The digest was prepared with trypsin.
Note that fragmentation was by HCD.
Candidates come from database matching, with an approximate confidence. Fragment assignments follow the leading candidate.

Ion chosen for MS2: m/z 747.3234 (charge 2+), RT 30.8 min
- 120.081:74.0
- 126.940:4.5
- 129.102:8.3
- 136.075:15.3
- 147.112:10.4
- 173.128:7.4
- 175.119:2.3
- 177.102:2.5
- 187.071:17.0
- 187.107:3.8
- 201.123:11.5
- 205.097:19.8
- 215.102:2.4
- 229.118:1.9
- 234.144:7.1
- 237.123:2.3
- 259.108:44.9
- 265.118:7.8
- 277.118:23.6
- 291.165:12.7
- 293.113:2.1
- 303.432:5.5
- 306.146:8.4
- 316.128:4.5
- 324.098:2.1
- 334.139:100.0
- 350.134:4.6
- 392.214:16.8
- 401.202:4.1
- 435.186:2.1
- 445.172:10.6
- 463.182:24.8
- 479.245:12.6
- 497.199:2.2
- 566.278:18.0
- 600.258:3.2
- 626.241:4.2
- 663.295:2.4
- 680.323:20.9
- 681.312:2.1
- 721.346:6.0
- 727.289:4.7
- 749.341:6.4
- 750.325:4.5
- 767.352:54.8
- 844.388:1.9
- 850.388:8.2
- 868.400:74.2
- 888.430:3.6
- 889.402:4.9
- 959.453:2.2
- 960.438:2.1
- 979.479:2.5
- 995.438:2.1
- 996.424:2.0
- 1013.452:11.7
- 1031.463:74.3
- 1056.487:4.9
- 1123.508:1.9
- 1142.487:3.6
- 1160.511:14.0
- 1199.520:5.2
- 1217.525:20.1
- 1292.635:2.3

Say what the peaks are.
  147.112 y1+ +K
  234.144 y2+ +S
  291.165 y3+ +G
  392.214 y4+ +T
  479.245 y5+ +S
  566.278 y6+ +S
  680.323 y7+ +N
  767.352 y8+ +S
  868.400 y9+ +T
  1031.463 y10+ +Y
  1160.511 y11+ +E
  1217.525 y12+ +G
  277.118 b2+ +(ac)-SF
  334.139 b3+ +G
  463.182 b4+ +E
  626.241 b5+ +Y
  727.289 b6+ +T
  129.102 y1-H2O+
  663.295 y7-NH3+
  749.341 y8-H2O+
  750.325 y8-NH3+
  850.388 y9-H2O+
  1013.452 y10-H2O+
  1142.487 y11-H2O+
  1199.520 y12-H2O+
  600.258 y12-H2O++
  259.108 b2-H2O+
  316.128 b3-H2O+
  445.172 b4-H2O+
  306.146 a3+
  435.186 a4+
  177.102 int FG-CO
  187.071 int GE
  205.097 int FG
  237.123 int YT-CO
  265.118 int YT
  293.113 int EY
  350.134 int GEY
  497.199 int FGEY
  120.081 immonium F
  136.075 immonium Y

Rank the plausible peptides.
(ac)-SFGEYTSNSSTGSK
Conf.: 0.99

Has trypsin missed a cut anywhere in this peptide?
None present.

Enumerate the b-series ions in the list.
b2, b3, b4, b5 and b6.